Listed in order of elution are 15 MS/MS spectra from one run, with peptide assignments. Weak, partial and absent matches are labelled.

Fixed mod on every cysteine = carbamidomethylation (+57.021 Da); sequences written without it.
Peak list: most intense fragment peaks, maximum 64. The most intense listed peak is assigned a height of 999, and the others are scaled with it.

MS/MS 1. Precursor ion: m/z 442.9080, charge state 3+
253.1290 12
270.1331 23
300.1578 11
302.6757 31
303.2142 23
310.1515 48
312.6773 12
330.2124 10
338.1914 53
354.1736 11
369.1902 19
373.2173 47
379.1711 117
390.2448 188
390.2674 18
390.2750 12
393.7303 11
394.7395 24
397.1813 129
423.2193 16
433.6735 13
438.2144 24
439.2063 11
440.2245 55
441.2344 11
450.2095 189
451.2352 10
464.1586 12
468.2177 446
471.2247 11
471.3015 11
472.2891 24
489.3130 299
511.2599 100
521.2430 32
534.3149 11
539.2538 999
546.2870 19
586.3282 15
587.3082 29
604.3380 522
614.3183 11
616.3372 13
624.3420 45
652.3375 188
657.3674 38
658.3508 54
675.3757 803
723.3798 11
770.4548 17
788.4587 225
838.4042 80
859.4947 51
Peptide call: no peptide assigned

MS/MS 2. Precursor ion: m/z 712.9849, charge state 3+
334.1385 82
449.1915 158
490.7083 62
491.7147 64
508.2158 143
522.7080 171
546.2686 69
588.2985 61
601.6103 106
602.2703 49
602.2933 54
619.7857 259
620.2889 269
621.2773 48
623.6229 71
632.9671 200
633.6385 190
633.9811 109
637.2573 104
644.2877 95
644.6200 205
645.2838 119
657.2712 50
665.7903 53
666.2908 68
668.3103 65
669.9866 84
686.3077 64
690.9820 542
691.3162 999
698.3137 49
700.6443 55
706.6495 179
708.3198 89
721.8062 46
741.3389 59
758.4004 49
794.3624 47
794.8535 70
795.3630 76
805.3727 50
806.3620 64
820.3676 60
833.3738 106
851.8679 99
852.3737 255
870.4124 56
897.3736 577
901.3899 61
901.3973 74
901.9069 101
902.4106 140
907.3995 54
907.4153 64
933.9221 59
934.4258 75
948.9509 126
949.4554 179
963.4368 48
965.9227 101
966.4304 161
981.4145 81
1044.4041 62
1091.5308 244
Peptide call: not identified

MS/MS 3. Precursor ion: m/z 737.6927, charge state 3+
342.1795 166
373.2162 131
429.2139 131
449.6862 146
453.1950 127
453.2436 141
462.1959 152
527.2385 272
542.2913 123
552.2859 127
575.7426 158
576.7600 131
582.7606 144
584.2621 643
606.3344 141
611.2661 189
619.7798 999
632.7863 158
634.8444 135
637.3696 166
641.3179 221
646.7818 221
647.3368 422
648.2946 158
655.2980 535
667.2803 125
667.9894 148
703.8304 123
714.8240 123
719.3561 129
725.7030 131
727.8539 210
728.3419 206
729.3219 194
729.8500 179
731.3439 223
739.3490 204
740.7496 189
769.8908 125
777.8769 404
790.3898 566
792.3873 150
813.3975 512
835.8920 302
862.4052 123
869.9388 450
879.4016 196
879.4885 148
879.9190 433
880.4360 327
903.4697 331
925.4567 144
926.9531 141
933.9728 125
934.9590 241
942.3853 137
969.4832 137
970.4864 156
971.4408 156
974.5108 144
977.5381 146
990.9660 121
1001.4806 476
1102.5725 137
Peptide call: none found

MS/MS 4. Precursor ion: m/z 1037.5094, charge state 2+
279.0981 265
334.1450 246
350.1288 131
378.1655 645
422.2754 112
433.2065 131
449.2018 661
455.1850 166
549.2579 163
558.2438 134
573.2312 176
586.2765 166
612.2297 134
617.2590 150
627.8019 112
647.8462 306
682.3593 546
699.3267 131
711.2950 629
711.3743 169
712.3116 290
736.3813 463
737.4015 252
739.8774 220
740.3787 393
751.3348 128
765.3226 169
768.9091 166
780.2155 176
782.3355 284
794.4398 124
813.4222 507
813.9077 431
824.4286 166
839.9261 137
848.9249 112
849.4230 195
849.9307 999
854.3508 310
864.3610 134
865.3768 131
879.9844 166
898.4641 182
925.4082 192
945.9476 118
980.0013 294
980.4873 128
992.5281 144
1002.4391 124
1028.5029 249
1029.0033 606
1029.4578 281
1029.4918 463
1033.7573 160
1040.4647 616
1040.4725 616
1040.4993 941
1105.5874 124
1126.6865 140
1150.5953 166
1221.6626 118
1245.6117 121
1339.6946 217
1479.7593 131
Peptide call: not identified

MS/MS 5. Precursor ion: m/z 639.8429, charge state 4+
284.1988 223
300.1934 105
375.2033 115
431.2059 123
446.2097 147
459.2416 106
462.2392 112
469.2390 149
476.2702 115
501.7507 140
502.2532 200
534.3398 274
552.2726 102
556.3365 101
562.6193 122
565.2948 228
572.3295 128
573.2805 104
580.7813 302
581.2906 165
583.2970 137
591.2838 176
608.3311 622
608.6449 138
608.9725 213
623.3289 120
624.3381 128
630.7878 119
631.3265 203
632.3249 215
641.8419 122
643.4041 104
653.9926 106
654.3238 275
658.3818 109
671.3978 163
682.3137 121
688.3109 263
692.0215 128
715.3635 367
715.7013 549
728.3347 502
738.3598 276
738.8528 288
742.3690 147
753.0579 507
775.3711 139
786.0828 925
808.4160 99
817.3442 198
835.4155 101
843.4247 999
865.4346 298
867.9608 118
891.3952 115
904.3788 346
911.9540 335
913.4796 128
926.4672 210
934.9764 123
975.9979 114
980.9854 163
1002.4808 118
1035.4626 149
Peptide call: no peptide assigned

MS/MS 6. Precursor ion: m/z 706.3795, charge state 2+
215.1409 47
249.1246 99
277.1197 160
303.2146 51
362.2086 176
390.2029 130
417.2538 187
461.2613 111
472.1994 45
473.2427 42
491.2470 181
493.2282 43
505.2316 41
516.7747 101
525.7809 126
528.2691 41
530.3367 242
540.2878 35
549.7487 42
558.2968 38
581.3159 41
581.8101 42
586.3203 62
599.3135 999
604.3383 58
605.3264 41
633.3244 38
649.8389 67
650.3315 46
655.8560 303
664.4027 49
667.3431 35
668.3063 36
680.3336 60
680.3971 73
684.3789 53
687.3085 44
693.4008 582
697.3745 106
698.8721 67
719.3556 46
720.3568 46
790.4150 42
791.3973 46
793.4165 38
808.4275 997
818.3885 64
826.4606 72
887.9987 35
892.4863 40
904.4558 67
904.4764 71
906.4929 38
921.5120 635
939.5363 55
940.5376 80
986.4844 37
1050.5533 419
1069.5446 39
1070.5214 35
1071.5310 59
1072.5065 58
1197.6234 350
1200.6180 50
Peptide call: TFLELNGEVVYK [0.30]
What each peak is:
m/z 808.4275: y7
m/z 921.5120: y8
m/z 461.2613: y8++
m/z 1050.5533: y9
m/z 525.7809: y9++
m/z 655.8560: y11++
m/z 249.1246: b2
m/z 362.2086: b3
m/z 491.2470: b4
m/z 604.3383: b5
m/z 904.4558: b8
m/z 790.4150: y7-H2O
m/z 791.3973: y7-NH3
m/z 904.4764: y8-NH3
m/z 516.7747: y9-H2O++
m/z 473.2427: b4-H2O
m/z 586.3203: b5-H2O
m/z 986.4844: b9-NH3
m/z 697.3745: parent-H2O++
m/z 390.2029: int(FLE)

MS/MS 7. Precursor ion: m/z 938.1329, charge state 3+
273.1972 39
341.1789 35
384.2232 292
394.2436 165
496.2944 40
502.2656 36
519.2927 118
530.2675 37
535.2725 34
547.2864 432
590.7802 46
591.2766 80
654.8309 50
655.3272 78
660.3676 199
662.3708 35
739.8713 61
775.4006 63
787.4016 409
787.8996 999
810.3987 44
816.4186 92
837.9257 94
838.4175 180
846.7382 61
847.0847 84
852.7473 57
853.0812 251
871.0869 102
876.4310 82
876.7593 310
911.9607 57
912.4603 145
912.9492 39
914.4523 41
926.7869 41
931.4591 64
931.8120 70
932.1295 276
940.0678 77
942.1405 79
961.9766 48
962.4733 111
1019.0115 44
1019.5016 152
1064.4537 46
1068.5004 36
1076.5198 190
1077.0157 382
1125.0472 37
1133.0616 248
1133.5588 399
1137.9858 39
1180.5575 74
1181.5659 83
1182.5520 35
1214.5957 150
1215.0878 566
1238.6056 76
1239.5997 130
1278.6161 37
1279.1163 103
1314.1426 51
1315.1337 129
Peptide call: not identified
Some peaks fit a peptide that may have been co-isolated: ALAQYLDNTFTPPAKPAEWYNATTK, 3+, precursor 937.80. Ions: b4 384.2232, b5 547.2864, b6 660.3676, b7 775.4006, y10 1180.5575, b11 1238.6056

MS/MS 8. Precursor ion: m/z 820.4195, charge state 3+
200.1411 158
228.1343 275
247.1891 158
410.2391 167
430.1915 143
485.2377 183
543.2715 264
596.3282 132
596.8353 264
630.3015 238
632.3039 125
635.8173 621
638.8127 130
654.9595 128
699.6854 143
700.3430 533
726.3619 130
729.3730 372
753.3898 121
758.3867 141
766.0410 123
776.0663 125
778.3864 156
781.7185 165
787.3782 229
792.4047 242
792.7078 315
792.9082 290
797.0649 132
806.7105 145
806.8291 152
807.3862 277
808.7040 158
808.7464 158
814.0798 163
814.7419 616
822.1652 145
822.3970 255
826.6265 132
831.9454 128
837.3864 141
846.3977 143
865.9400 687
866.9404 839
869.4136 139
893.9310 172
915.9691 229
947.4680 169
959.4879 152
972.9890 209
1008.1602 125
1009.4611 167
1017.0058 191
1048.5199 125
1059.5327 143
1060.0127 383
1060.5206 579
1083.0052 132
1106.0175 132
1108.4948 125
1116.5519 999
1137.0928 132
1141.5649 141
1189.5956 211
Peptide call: not identified

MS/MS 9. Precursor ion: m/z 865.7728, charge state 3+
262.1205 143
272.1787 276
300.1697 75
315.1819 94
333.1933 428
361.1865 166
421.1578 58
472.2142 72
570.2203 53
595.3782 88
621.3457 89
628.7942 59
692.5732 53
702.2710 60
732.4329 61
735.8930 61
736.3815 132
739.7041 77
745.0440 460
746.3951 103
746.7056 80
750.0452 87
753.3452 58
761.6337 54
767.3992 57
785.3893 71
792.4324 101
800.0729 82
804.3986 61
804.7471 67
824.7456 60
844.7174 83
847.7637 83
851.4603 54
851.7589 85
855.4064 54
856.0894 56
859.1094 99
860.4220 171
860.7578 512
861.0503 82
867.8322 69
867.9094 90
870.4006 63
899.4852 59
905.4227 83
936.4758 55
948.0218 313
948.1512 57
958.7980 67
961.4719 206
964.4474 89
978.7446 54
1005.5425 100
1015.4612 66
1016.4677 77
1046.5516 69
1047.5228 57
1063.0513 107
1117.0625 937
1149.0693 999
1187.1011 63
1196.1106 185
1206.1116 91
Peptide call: not identified

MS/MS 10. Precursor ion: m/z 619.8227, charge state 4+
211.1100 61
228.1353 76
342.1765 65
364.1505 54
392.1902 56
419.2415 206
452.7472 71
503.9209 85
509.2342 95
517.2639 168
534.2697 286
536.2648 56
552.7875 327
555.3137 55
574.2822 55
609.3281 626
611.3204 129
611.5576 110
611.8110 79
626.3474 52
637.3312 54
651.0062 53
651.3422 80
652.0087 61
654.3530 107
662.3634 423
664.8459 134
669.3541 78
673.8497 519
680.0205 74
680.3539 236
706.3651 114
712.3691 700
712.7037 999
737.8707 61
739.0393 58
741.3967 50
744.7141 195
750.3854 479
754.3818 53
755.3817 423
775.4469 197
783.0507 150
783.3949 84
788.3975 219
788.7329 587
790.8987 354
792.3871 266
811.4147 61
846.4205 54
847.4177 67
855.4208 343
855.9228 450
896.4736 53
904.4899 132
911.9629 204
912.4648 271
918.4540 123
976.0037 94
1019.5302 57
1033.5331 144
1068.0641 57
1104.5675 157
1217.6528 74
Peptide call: no confident match

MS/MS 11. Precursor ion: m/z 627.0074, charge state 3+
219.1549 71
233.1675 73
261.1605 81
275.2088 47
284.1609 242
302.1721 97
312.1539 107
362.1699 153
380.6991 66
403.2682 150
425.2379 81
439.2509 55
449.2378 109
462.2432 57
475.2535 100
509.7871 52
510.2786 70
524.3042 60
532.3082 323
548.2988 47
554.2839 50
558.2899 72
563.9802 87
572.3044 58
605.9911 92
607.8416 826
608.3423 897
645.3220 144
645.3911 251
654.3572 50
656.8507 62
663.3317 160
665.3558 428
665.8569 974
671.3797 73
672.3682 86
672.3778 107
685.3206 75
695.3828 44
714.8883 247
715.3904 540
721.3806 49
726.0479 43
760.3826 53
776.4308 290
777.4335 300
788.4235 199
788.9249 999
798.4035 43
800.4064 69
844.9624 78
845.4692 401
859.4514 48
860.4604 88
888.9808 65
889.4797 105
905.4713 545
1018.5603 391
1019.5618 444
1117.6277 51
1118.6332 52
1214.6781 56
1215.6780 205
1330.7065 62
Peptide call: not identified
Some peaks fit a peptide that may have been co-isolated: TSIFVDPVLEMIEGAKK, 3+, precursor 626.34. Ions: y2 275.2088, b3 302.1721, y4 403.2682, b4 449.2378, y5 532.3082, y6 645.3911, b6 663.3317, b7 760.3826, y7 776.4308, b8 859.4514, y8 905.4713, y9 1018.5603, y10 1117.6277, y11 1214.6781

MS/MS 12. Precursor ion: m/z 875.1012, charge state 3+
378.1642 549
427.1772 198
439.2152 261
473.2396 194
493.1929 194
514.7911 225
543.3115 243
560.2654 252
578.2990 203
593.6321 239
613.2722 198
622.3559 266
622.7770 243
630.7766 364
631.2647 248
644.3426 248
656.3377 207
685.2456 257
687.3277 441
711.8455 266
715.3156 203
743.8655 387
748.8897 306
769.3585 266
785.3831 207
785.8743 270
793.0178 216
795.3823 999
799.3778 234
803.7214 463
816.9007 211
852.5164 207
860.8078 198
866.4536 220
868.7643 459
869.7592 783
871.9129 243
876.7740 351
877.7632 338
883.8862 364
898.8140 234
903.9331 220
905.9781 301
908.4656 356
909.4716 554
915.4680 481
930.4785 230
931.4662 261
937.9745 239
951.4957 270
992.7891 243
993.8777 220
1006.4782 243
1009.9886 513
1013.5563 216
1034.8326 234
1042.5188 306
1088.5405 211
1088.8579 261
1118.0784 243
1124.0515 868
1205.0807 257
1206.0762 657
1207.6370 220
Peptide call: unassigned

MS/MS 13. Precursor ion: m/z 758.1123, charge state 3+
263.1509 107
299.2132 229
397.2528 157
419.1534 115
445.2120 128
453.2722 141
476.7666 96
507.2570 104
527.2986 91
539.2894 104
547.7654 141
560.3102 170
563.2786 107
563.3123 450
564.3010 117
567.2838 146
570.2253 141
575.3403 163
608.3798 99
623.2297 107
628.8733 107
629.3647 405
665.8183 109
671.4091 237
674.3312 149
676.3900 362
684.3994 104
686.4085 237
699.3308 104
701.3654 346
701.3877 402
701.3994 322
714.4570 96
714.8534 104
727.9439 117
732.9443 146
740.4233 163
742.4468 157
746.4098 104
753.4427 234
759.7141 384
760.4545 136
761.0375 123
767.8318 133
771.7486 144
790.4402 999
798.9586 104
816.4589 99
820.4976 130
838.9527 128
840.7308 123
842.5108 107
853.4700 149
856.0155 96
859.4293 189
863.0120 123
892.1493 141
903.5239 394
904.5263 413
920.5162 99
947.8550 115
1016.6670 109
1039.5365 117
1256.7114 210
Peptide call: unidentified

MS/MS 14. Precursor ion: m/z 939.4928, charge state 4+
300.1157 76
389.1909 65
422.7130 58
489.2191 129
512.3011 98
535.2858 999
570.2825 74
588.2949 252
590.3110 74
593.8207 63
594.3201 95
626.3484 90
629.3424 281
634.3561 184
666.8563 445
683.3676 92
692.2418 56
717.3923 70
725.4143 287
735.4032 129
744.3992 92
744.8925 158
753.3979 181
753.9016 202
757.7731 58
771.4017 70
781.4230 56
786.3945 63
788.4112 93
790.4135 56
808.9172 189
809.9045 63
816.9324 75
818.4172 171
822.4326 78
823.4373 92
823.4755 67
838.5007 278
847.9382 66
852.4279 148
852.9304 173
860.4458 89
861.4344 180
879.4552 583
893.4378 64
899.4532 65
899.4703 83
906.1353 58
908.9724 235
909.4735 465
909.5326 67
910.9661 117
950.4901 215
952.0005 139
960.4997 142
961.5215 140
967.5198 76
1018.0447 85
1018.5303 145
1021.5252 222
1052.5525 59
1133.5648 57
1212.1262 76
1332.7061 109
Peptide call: no confident match
Some peaks fit a peptide that may have been co-isolated: IIDGLNVIANYAFTESIVTSSNVPTIAAGSTVPGYAK, 4+, precursor 939.24. Ions: y5 535.2858, b6 626.3484, y6 634.3561, b7 725.4143, y7 735.4032, y8 822.4326, b8 838.5007, y9 879.4552, y10 950.4901, y11 1021.5252

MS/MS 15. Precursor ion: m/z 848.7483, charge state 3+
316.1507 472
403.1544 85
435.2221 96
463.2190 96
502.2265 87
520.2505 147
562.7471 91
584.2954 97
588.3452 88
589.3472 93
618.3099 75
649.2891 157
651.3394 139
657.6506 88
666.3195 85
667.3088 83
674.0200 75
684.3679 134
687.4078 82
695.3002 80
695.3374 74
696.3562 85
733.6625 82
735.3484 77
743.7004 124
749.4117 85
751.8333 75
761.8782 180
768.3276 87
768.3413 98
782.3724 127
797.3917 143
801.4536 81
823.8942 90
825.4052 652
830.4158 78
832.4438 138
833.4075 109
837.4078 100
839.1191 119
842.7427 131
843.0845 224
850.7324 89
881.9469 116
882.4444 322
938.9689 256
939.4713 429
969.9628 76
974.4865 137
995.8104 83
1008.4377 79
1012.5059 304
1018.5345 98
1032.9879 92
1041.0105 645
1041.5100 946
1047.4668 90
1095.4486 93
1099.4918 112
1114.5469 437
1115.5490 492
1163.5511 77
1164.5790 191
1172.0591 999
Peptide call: TVDFGFNLGAGYHFTDNVSVNLR isolated at M+1 [0.90]
Matched intensity: 60%
What each peak is:
m/z 588.3452: y5
m/z 687.4078: y6
m/z 801.4536: y7
m/z 651.3394: y11++
m/z 825.4052: y15++
m/z 881.9469: y16++
m/z 938.9689: y17++
m/z 1012.5059: y18++
m/z 1041.0105: y19++
m/z 1114.5469: y20++
m/z 1172.0591: y21++
m/z 316.1507: b3
m/z 463.2190: b4
m/z 667.3088: b6
m/z 1163.5511: y21-NH3++
m/z 502.2265: b5-H2O
m/z 435.2221: a4
m/z 842.7427: parent-NH3+++
m/z 589.3472: y5 iso1
m/z 843.0845: parent-NH3+++ iso1
m/z 882.4444: y16++ iso1
m/z 939.4713: y17++ iso1
m/z 1041.5100: y19++ iso1

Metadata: The sample comes from Flavobacterium sp. F52. Recorded for this sample: strain: DSM2064 (UW101); material: whole cells; medium: minimal A medium with glucose. Proteins were proteolysed with trypsin. Measured on Orbitrap Fusion.